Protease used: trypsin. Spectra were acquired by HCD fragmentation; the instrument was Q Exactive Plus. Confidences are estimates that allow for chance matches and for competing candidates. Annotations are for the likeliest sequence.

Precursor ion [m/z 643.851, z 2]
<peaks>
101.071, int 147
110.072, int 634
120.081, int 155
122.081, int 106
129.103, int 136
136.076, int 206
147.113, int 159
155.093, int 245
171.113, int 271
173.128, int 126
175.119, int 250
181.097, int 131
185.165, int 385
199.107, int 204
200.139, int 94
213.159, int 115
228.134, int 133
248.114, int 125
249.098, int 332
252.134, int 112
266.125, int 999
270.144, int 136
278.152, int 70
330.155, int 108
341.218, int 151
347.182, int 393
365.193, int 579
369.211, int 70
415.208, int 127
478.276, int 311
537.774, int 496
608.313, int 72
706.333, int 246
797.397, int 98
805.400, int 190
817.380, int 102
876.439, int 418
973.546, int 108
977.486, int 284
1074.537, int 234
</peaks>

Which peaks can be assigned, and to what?
147.113 y1 +K | 278.152 y2 +M | 415.208 y3 +H | 706.333 y5 +YQ | 805.400 y6 +V | 876.439 y7 +A | 977.486 y8 +T | 1074.537 y9 +P | 537.774 y9^2+ | 213.159 b2 +LV | 129.103 y1-H2O | 185.165 a2 | 252.134 int(PTA-H2O) | 270.144 int(PTA) | 369.211 int(VPTA) | 101.071 imm Q | 110.072 imm H | 136.076 imm Y

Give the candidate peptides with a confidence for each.
LVPTAVYQHMK, secure, 99%